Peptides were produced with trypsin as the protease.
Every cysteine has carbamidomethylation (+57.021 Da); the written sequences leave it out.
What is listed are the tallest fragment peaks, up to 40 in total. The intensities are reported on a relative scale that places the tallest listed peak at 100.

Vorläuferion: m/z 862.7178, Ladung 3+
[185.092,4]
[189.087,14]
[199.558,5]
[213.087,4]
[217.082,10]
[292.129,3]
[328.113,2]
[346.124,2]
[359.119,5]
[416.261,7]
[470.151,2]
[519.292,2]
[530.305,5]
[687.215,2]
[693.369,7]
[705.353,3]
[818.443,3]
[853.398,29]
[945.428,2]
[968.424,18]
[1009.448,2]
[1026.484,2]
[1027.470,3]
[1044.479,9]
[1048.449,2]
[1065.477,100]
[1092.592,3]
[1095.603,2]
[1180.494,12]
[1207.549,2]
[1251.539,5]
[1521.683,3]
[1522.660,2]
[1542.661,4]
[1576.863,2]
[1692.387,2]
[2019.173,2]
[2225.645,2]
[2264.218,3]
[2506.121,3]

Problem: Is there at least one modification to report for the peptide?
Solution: No modifications to list.

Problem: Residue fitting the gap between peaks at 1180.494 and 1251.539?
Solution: The two peaks differ by 71.045; this matches alanine (A), residue mass 71.037.

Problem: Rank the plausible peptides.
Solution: SEENDELKVYQADPDCYNGAIR, 0.99

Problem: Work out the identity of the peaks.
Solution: [(1065.477, "y9"), (853.398, "y7"), (968.424, "y8"), (189.087, "a2"), (1180.494, "y10"), (217.082, "b2"), (1044.479, "b9"), (693.369, "y6"), (416.261, "y4"), (530.305, "y5"), (1251.539, "y11"), (359.119, "int. END"), (1542.661, "y13"), (185.092, "int. DP-28"), (213.087, "int. DP"), (1521.683, "b13"), (292.129, "int. YQ"), (1048.449, "y9-17"), (687.215, "b6-17"), (346.124, "b3"), (328.113, "b3-18"), (519.292, "int. KVYQ"), (1207.549, "b10")]

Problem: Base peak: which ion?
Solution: At m/z 1065.477: y9, corresponding to the last 9 residues (PDCYNGAIR), charge 1+.

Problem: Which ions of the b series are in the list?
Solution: b2, b3, b9, b10 and b13.